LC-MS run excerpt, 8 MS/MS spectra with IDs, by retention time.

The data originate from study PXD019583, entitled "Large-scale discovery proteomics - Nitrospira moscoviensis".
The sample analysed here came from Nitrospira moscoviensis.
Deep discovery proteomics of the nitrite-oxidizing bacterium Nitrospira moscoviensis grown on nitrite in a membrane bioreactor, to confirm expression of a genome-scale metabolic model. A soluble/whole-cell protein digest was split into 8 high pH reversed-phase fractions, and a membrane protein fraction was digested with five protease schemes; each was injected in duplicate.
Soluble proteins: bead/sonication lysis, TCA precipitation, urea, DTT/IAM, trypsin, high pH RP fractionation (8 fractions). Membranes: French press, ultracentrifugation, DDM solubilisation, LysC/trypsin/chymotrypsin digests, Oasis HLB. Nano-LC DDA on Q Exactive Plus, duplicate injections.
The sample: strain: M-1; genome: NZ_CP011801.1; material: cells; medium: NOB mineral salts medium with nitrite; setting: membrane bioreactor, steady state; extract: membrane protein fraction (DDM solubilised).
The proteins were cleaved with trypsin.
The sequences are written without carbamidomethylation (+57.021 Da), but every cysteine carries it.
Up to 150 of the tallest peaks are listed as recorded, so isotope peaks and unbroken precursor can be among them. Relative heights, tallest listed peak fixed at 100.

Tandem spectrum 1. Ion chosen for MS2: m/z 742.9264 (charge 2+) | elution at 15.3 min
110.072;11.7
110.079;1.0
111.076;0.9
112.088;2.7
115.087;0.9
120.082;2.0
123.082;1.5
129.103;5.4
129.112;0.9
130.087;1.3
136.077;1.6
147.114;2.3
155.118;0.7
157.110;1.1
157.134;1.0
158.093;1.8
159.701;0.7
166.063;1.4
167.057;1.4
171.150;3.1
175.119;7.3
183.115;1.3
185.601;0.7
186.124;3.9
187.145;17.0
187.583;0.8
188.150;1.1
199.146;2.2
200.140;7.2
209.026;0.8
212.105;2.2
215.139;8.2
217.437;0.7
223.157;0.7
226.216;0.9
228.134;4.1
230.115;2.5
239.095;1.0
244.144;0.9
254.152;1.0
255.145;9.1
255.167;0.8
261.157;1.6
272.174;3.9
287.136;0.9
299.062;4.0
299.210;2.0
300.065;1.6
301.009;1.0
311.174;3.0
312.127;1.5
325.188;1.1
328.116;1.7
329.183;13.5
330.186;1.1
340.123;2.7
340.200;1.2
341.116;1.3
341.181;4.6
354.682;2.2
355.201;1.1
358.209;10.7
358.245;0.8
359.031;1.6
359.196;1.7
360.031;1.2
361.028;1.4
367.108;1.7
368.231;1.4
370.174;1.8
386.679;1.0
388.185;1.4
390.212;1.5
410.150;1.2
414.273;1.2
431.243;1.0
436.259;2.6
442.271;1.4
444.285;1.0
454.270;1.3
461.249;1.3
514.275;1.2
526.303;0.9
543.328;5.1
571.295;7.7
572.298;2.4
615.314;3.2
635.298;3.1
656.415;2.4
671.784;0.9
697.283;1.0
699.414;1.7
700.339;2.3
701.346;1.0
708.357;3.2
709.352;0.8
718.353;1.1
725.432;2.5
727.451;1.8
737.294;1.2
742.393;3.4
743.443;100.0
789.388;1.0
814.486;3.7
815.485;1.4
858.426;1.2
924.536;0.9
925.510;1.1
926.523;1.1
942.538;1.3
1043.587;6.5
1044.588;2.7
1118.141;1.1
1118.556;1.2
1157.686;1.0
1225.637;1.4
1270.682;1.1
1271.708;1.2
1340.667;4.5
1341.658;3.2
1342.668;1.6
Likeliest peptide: TLNITQSAIGKPNK
Estimated probability: 99%
Theoretical neutral mass: 1483.8358 Da
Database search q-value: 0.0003
What each peak is: y1 at 147.114, y2 at 261.157, y3 at 358.209, y5 at 543.328, y6 at 656.415, y7 at 727.451, y8 at 814.486, y10 at 1043.587, b2 at 215.139, b3 at 329.183, b4 at 442.271, b9 at 942.538, y1-H2O at 129.103, y1-NH3 at 130.087, y3-H2O at 340.200, y3-NH3 at 341.181, y5-NH3 at 526.303, y9-H2O at 924.536, b3-H2O at 311.174, b9-NH3 at 925.510, a2 at 187.145, a4 at 414.273, internal-QSA at 287.136, internal-IGK at 299.210, internal-TQSA at 388.185, a2 13C at 188.150, b3 13C at 330.186, y8 13C at 815.485, y10 13C at 1044.588

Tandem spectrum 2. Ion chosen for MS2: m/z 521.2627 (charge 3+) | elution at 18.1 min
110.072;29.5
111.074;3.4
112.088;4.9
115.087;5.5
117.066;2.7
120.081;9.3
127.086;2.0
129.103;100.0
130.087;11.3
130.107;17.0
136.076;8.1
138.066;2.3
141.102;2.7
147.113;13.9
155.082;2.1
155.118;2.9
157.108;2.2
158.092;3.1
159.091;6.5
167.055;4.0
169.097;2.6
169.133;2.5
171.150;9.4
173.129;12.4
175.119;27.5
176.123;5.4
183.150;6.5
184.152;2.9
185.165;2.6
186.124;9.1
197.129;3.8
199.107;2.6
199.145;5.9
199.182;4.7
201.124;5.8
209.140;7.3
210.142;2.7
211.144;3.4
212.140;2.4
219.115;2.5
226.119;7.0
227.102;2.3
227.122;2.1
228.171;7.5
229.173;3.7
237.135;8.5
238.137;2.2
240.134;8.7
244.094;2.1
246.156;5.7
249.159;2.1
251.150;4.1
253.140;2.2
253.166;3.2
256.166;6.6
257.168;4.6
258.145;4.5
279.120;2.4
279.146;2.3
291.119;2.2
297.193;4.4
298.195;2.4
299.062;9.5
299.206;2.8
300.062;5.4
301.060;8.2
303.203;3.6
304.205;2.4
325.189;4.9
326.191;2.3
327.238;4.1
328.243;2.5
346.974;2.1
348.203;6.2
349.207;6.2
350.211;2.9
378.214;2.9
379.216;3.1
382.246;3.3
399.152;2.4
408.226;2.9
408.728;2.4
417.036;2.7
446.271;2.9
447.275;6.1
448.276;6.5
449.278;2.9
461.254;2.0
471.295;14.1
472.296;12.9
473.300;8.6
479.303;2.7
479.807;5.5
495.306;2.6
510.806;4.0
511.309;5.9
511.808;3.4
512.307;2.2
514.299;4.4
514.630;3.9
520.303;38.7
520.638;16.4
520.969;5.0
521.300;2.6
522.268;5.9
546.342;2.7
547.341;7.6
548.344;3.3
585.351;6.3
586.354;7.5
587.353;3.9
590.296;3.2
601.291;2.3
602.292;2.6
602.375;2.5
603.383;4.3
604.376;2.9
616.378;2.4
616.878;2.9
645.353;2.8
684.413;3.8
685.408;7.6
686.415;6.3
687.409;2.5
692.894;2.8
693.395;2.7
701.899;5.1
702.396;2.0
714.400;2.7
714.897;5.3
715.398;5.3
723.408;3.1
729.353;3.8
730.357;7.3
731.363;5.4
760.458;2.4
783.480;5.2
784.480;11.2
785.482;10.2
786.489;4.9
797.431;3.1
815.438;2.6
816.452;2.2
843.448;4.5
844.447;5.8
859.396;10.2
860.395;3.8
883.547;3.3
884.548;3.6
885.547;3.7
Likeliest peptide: GSLLGKM(ox)PGDEWQK
Estimated probability: 90%
Theoretical neutral mass: 1560.7606 Da
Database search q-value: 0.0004
What each peak is: y1 at 147.113, y3 at 461.254, y4 at 590.296, y7 at 859.396, b3 at 258.145, y1-H2O at 129.103, y1-NH3 at 130.087, b3-H2O at 240.134, a2 at 117.066, imm W at 159.091, y1-H2O 13C at 130.107, y7 13C at 860.395

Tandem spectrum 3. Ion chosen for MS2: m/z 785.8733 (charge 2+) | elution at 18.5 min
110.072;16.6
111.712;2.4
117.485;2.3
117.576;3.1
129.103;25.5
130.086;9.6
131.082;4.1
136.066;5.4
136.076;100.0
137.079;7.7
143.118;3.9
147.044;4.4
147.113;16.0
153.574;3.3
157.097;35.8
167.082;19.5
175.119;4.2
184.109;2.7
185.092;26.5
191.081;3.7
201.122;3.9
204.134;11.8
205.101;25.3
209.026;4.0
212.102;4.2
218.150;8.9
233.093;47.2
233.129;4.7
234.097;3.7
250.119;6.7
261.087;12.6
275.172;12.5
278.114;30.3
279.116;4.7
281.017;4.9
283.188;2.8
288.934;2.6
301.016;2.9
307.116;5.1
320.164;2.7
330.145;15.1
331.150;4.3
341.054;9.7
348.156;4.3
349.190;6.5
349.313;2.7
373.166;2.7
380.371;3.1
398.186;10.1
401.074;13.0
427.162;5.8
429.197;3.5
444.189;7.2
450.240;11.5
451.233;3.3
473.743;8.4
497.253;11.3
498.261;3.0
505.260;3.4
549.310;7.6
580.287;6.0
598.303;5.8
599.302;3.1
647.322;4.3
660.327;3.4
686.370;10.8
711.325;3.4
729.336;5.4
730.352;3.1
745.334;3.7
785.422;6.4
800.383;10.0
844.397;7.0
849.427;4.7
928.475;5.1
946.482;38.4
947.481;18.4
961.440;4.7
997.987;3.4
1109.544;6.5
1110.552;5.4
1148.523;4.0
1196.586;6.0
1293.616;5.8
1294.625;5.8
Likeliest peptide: YNPSYPYHVTMAK
Estimated probability: 99%
Theoretical neutral mass: 1569.7286 Da
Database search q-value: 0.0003
What each peak is: y1 at 147.113, y2 at 218.150, y3 at 349.190, y4 at 450.240, y5 at 549.310, y6 at 686.370, y7 at 849.427, y8 at 946.482, y8++ at 473.743, y9 at 1109.544, y10 at 1196.586, y11 at 1293.616, y11++ at 647.322, b2 at 278.114, y1-H2O at 129.103, y1-NH3 at 130.086, y2-NH3 at 201.122, y8-H2O at 928.475, b2-NH3 at 261.087, b4-H2O at 444.189, a2 at 250.119, internal-PS-CO at 157.097, internal-PS-H2O at 167.082, internal-NP-CO at 184.109, internal-PS at 185.092, internal-TM-CO at 205.101, internal-NP at 212.102, internal-TM at 233.093, internal-PSY-H2O at 330.145, internal-PSY at 348.156, internal-PYH at 398.186, internal-PYHV at 497.253, internal-PYHVT at 598.303, internal-PYHVTM at 729.336, internal-PSYPYH at 745.334, imm H at 110.072, imm Y at 136.076, imm Y 13C at 137.079, internal-TM 13C at 234.097, b2 13C at 279.116, internal-PSY-H2O 13C at 331.150, internal-PYHV 13C at 498.261, internal-PYHVT 13C at 599.302, y8 13C at 947.481, y9 13C at 1110.552, y11 13C at 1294.625

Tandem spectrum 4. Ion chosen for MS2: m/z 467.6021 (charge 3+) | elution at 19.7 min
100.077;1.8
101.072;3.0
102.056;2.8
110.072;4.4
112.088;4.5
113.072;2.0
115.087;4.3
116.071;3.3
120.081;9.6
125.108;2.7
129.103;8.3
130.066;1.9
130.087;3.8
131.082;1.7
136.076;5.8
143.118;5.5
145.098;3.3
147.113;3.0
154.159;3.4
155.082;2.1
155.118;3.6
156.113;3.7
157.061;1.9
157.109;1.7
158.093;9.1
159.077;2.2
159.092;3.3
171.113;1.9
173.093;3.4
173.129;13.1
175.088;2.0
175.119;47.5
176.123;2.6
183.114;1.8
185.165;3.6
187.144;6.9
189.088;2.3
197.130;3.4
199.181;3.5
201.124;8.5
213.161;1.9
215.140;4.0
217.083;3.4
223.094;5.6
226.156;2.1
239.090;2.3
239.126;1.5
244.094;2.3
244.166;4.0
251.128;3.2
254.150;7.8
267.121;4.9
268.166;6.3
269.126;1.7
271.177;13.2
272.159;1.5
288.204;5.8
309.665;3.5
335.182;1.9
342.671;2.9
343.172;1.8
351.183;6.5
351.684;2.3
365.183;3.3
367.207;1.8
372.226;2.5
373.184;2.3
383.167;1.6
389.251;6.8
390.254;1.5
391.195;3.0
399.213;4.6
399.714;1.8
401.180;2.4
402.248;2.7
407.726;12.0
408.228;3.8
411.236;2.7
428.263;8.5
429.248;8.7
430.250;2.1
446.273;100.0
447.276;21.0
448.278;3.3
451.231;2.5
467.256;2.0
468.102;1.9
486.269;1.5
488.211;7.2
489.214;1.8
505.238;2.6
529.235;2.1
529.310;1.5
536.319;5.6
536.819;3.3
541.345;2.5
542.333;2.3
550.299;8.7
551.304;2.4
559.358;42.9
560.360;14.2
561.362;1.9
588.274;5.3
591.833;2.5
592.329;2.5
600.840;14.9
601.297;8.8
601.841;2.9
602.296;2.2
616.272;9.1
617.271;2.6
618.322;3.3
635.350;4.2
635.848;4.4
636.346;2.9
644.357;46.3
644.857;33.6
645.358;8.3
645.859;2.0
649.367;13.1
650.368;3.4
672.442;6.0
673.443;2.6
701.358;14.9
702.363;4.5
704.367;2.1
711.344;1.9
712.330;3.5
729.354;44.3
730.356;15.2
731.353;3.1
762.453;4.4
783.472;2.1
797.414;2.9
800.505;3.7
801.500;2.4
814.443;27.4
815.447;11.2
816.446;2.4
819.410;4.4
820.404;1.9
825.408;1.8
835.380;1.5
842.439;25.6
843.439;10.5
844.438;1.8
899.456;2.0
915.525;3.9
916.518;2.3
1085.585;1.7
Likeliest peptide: LSERDQLIGTLR
Estimated probability: 99%
Theoretical neutral mass: 1399.7783 Da
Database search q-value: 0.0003
What each peak is: y1 at 175.119, y2 at 288.204, y3 at 389.251, y4 at 446.273, y5 at 559.358, y6 at 672.442, y7 at 800.505, y8 at 915.525, y9++ at 536.319, y10++ at 600.840, y11++ at 644.357, b2 at 201.124, b4 at 486.269, b5 at 601.297, b6 at 729.354, b6++ at 365.183, b7 at 842.439, y1-H2O at 157.109, y1-NH3 at 158.093, y2-NH3 at 271.177, y3-NH3 at 372.226, y4-H2O at 428.263, y4-NH3 at 429.248, y5-H2O at 541.345, y5-NH3 at 542.333, y7-NH3 at 783.472, y10-H2O++ at 591.833, y10-NH3++ at 592.329, y11-H2O++ at 635.350, y11-NH3++ at 635.848, b2-H2O at 183.114, b6-H2O at 711.344, b6-NH3 at 712.330, b7-NH3 at 825.408, a2 at 173.129, a6 at 701.358, a7 at 814.443, internal-GT-CO at 131.082, internal-IG-CO at 143.118, internal-GT at 159.077, internal-IG at 171.113, internal-TL-CO at 187.144, internal-SE-CO at 189.088, internal-TL-H2O at 197.130, internal-TL at 215.140, internal-SE at 217.083, internal-DQ at 244.094, internal-IGT-H2O at 254.150, internal-IGT at 272.159, internal-SER at 373.184, internal-ERD-H2O at 383.167, internal-ERD at 401.180, internal-SERD at 488.211, internal-ERDQ at 529.235, imm Q at 101.072, imm E at 102.056, imm R-NH3 at 112.088, y1 13C at 176.123, y3 13C at 390.254, y4-NH3 13C at 430.250, y4 13C at 447.276, y4 13C2 at 448.278, internal-SERD 13C at 489.214, y9++ 13C at 536.819, y5 13C at 560.360, y5 13C2 at 561.362, b5 13C at 602.296, y11-NH3++ 13C at 636.346, y11++ 13C at 644.857, y11++ 13C2 at 645.358, y11++ 13C3 at 645.859, y6 13C at 673.443, a6 13C at 702.363, b6 13C at 730.356, b6 13C2 at 731.353, a7 13C at 815.447, a7 13C2 at 816.446, b7 13C at 843.439, b7 13C2 at 844.438

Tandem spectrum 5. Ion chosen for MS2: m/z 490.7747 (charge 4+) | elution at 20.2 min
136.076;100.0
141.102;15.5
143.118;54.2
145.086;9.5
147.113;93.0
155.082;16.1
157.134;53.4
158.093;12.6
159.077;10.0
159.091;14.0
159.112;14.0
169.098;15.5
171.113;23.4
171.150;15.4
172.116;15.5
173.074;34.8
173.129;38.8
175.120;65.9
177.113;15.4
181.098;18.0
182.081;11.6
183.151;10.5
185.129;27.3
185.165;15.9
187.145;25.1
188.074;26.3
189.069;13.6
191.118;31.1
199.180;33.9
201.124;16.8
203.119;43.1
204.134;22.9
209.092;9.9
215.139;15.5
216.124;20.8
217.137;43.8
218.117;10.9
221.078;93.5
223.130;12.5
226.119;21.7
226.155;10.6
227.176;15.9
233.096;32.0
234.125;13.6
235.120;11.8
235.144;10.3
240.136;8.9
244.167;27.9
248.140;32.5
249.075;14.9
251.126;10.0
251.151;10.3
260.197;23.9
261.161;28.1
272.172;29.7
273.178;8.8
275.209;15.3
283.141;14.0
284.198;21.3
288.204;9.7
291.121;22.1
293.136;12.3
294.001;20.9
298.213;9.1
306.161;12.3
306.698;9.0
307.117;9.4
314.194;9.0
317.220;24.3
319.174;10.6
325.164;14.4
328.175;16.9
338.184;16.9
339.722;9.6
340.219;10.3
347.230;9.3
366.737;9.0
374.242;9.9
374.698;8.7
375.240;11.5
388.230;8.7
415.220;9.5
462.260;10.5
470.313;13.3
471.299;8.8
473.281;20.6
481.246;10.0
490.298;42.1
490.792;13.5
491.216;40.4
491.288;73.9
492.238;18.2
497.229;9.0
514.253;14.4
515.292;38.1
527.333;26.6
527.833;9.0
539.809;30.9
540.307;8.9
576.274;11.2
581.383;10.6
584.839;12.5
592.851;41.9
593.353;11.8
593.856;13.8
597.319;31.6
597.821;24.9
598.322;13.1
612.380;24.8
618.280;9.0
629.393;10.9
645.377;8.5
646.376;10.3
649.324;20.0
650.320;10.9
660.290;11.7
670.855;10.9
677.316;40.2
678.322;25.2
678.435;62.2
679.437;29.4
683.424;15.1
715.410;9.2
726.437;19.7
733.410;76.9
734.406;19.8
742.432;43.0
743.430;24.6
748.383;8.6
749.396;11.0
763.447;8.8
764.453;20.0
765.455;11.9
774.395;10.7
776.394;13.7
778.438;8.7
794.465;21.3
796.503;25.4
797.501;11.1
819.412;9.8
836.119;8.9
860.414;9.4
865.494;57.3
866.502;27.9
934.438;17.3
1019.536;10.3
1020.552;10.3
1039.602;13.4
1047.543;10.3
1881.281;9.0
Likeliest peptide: NGRWYVMIQRPLGNKK
Estimated probability: 90%
Theoretical neutral mass: 1959.0625 Da
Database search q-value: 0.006
What each peak is: y1 at 147.113, y2 at 275.209, y8+++ at 314.194, y9++ at 527.333, y10++ at 592.851, y15++++ at 462.260, b3 at 328.175, b4 at 514.253, b5 at 677.316, b6 at 776.394, y12-NH3++ at 715.410, b4-NH3 at 497.229, b5-NH3 at 660.290, b12-NH3++ at 749.396, a5 at 649.324, imm Y at 136.076, imm W at 159.091, y9++ 13C at 527.833, y10++ 13C at 593.353, y10++ 13C2 at 593.856, b5 13C at 678.322

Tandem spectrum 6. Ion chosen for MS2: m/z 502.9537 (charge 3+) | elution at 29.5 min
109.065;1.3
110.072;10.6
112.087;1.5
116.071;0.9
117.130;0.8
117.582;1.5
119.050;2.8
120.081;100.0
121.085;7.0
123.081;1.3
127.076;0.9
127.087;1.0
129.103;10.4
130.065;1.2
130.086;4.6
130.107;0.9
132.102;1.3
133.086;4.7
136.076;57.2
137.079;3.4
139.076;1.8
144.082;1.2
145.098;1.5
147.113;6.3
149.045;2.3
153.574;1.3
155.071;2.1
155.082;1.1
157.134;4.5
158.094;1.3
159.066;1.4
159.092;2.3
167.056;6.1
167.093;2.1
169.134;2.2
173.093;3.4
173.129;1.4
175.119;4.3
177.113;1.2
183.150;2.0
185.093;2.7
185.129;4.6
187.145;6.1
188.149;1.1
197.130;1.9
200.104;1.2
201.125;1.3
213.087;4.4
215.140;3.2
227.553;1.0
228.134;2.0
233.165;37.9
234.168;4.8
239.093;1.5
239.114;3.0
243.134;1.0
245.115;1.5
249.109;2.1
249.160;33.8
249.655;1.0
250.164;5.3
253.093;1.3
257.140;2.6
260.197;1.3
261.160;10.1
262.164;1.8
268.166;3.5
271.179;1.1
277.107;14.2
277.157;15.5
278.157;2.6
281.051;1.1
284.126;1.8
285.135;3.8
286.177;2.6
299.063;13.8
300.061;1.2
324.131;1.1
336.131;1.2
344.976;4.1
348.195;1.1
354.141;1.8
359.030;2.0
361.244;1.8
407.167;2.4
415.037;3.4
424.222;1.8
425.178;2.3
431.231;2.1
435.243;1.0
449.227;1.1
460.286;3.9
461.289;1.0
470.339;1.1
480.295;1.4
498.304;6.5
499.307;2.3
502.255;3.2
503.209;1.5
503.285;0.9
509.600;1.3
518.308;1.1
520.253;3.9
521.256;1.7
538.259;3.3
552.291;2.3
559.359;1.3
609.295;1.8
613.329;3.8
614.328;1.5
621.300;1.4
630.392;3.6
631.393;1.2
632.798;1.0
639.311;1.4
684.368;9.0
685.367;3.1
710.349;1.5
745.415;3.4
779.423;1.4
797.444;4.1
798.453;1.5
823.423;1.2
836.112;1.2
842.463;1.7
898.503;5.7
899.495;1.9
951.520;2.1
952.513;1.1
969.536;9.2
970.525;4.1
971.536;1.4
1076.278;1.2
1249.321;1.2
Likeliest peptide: FLYLATLADHTIK via the M+1 peak
Estimated probability: 90%
Theoretical neutral mass: 1504.8290 Da
What each peak is: y1 at 147.113, y2 at 260.197, y3 at 361.244, y4 at 498.304, y4++ at 249.655, y5 at 613.329, y6 at 684.368, y7 at 797.444, y8 at 898.503, y9 at 969.536, b2 at 261.160, b3 at 424.222, y1-H2O at 129.103, y1-NH3 at 130.086, y4-H2O at 480.295, y9-H2O at 951.520, a2 at 233.165, internal-AT-CO at 145.098, internal-AT-H2O at 155.082, internal-LA-CO at 157.134, internal-AT at 173.093, internal-LA at 185.129, internal-TL-CO at 187.145, internal-TL-H2O at 197.130, internal-TL at 215.140, internal-HT at 239.114, internal-DH at 253.093, internal-LAT-H2O at 268.166, internal-LAT at 286.177, internal-ADH at 324.131, internal-DHT-H2O at 336.131, internal-DHT at 354.141, internal-ADHT at 425.178, imm H at 110.072, imm F at 120.081, imm Y at 136.076, imm F 13C at 121.085, y1-H2O 13C at 130.107, imm Y 13C at 137.079, internal-TL-CO 13C at 188.149, a2 13C at 234.168, b2 13C at 262.164, y4 13C at 499.307, y5 13C at 614.328, y6 13C at 685.367, y7 13C at 798.453
Probably co-isolated: HFPIGLPDAVTAIR (3+), giving y1 at 175.119, b2 at 285.135, y4 at 460.286, b5 at 552.291, y5 at 559.359, y6 at 630.392, y7 at 745.415

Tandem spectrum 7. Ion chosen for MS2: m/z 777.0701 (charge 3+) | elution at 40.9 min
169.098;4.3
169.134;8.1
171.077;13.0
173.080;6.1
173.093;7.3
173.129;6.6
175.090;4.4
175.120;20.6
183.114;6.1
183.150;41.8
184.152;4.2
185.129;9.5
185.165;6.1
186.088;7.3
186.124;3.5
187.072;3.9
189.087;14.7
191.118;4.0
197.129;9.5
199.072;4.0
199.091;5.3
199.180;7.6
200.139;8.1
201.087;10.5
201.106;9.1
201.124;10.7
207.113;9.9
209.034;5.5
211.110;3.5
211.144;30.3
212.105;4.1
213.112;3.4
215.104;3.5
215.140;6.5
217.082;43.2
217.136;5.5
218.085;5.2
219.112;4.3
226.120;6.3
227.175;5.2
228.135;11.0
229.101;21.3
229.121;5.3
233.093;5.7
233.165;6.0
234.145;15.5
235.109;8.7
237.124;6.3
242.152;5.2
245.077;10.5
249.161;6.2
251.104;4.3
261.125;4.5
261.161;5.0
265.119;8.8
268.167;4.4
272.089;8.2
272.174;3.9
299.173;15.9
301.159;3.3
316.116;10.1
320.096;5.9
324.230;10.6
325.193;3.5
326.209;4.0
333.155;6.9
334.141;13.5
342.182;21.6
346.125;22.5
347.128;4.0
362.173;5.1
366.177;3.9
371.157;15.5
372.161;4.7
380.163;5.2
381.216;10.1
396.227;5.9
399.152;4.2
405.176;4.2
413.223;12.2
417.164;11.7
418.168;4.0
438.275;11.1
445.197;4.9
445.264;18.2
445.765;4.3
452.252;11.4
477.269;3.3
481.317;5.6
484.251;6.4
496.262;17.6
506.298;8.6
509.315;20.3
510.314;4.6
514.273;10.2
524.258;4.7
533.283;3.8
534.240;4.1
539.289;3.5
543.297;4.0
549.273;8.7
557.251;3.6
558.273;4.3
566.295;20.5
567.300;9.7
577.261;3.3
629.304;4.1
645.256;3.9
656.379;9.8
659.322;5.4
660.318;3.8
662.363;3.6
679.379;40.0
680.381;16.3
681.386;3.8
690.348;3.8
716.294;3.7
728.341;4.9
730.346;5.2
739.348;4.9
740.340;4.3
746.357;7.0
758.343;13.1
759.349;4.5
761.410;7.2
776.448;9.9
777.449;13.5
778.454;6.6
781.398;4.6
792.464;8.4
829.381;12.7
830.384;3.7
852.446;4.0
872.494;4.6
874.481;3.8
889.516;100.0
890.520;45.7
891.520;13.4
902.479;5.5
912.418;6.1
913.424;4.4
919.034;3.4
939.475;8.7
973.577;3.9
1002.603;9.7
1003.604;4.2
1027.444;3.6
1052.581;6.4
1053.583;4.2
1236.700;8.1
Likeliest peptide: TDEAPMLATYSFLPIINAFSK
Estimated probability: 99%
Theoretical neutral mass: 2328.1712 Da
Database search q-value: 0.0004
What each peak is: y2 at 234.145, y3 at 381.216, y4 at 452.252, y5 at 566.295, y6 at 679.379, y7 at 792.464, y8 at 889.516, y8++ at 445.264, y9 at 1002.603, y11 at 1236.700, b2 at 217.082, b3 at 346.125, b4 at 417.164, b6 at 645.256, b7 at 758.343, b8 at 829.381, y5-NH3 at 549.273, y8-NH3 at 872.494, b2-H2O at 199.072, b4-H2O at 399.152, b9-H2O at 912.418, a2 at 189.087, a7 at 730.346, internal-INA at 299.173, internal-DEA at 316.116, internal-LPI at 324.230, internal-NAF at 333.155, internal-APML at 413.223, internal-PIIN at 438.275, internal-PMLAT at 514.273, internal-PIINAF at 656.379, b2 13C at 218.085, b3 13C at 347.128, b4 13C at 418.168, y8++ 13C at 445.765, y5 13C at 567.300, y6 13C at 680.381, y6 13C2 at 681.386, b7 13C at 759.349, b8 13C at 830.384, y8 13C at 890.520, y8 13C2 at 891.520, b9-H2O 13C at 913.424, y9 13C at 1003.604

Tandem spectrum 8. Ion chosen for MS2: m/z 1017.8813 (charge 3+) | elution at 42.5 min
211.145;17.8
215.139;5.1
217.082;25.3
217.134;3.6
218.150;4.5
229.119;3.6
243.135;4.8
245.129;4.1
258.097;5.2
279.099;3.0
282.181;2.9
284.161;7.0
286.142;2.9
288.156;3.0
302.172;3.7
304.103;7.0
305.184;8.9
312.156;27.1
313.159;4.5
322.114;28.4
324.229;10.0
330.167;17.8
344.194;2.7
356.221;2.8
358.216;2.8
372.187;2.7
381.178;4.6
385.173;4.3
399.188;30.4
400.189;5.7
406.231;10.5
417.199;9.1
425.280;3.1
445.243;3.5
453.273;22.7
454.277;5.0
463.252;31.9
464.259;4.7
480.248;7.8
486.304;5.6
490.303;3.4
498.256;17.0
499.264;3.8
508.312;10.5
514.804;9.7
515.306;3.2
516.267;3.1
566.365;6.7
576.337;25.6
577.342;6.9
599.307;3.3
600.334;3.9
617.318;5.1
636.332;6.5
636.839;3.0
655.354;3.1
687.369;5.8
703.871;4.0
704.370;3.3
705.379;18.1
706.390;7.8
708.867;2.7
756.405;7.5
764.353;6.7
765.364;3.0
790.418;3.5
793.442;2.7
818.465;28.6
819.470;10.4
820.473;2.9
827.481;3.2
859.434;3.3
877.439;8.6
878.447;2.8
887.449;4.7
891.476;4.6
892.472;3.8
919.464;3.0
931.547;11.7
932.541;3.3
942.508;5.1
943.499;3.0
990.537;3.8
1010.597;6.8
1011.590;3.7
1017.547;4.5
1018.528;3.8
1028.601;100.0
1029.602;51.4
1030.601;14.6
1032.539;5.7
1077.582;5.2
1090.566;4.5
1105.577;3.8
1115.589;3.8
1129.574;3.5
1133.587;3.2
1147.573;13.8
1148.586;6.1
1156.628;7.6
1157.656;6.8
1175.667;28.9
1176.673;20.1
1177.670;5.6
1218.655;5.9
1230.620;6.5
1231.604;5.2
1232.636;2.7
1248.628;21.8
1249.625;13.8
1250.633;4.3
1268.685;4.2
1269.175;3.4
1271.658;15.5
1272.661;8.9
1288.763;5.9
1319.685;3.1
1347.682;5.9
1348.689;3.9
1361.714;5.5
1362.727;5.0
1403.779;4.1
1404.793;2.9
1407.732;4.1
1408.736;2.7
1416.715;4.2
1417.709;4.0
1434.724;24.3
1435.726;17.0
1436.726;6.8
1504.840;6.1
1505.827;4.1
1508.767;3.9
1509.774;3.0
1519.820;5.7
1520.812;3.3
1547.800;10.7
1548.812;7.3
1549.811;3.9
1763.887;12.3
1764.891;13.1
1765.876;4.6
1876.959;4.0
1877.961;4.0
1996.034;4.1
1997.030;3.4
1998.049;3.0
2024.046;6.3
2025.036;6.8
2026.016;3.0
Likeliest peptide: DTISVTGNVLRDYLTDLFPILEIGTSAK
Estimated probability: 99%
Theoretical neutral mass: 3050.6176 Da
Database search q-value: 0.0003
What each peak is: y2 at 218.150, y3 at 305.184, y4 at 406.231, y5 at 463.252, y6 at 576.337, y7 at 705.379, y8 at 818.465, y9 at 931.547, y10 at 1028.601, y10++ at 514.804, y11 at 1175.667, y12 at 1288.763, y13 at 1403.779, y14 at 1504.840, y23++ at 1268.685, b2 at 217.082, b3 at 330.167, b4 at 417.199, b5 at 516.267, b6 at 617.318, b9 at 887.449, b11 at 1156.628, b12 at 1271.658, b12++ at 636.332, b13 at 1434.724, b14 at 1547.800, b16 at 1763.887, b17 at 1876.959, b18 at 2024.046, y3-NH3 at 288.156, y5-H2O at 445.243, y7-H2O at 687.369, y10-H2O at 1010.597, y11-H2O at 1157.656, b3-H2O at 312.156, b4-H2O at 399.188, b5-H2O at 498.256, b6-H2O at 599.307, b13-H2O at 1416.715, b13-H2O++ at 708.867, a3 at 302.172, a14 at 1519.820, a18 at 1996.034, internal-PI at 211.145, internal-TI at 215.139, internal-FP-CO at 217.134, internal-DL at 229.119, internal-LE at 243.135, internal-FP at 245.129, internal-DY at 279.099, internal-PIL at 324.229, internal-ILE at 356.221, internal-LFP at 358.216, internal-VTGN at 372.187, internal-PILE at 453.273, b3-H2O 13C at 313.159, b4-H2O 13C at 400.189, internal-PILE 13C at 454.277, y5 13C at 464.259, b5-H2O 13C at 499.264, y10++ 13C at 515.306, y6 13C at 577.342, b12++ 13C at 636.839, y8 13C at 819.470, y8 13C2 at 820.473, y10 13C at 1029.602, y10 13C2 at 1030.601, y11 13C at 1176.673, y11 13C2 at 1177.670, b12 13C at 1272.661, y13 13C at 1404.793, b13-H2O 13C at 1417.709, b13 13C at 1435.726, b13 13C2 at 1436.726, a14 13C at 1520.812, b14 13C at 1548.812, b14 13C2 at 1549.811, b16 13C at 1764.891, b17 13C at 1877.961, a18 13C at 1997.030, a18 13C2 at 1998.049, b18 13C at 2025.036